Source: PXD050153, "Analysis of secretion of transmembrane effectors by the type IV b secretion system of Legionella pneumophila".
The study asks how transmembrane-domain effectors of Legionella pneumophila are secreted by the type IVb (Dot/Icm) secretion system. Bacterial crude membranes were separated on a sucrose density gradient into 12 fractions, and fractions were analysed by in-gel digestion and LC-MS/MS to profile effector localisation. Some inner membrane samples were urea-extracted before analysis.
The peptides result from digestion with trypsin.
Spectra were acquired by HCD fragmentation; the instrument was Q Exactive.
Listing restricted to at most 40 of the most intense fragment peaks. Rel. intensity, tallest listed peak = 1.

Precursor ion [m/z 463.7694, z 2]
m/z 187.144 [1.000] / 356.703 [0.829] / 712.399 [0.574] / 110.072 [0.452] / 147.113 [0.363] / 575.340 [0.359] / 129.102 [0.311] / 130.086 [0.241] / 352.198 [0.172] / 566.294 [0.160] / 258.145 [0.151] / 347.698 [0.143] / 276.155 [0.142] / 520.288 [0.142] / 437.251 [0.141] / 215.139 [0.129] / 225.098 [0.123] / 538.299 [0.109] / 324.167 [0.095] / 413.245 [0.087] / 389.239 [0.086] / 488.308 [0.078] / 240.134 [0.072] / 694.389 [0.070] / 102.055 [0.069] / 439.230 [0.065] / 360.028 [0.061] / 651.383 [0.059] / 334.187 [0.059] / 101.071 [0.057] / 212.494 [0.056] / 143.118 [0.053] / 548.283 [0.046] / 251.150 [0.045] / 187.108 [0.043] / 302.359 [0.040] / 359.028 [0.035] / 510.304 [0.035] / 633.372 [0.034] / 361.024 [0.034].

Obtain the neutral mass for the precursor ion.
925.524 Da [(m/z − 1.00728) × 2].

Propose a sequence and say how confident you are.
TLHSVIEK
How sure: very strong

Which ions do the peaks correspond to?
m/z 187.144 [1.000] a2+ / 356.703 [0.829] y6++ / 712.399 [0.574] y6+ / 110.072 [0.452] imm H / 147.113 [0.363] y1+ / 575.340 [0.359] y5+ / 129.102 [0.311] y1-H2O+ / 130.086 [0.241] y1-NH3+ / 352.198 [0.172] b3+ / 566.294 [0.160] ? / 258.145 [0.151] y2-H2O+ / 347.698 [0.143] y6-H2O++ / 276.155 [0.142] y2+ / 520.288 [0.142] b5-H2O+ / 437.251 [0.141] internal LHSV / 215.139 [0.129] b2+ / 225.098 [0.123] internal HS / 538.299 [0.109] b5+ / 324.167 [0.095] internal HSV / 413.245 [0.087] y7++ / 389.239 [0.086] y3+ / 488.308 [0.078] y4+ / 240.134 [0.072] ? / 694.389 [0.070] y6-H2O+ / 102.055 [0.069] imm E / 439.230 [0.065] b4+ / 360.028 [0.061] ? / 651.383 [0.059] b6+ / 334.187 [0.059] b3-H2O+ / 101.071 [0.057] ? / 212.494 [0.056] ? / 143.118 [0.053] ? / 548.283 [0.046] ? / 251.150 [0.045] internal LH / 187.108 [0.043] internal SV / 302.359 [0.040] ? / 359.028 [0.035] ? / 510.304 [0.035] a5+ / 633.372 [0.034] b6-H2O+ / 361.024 [0.034] ?.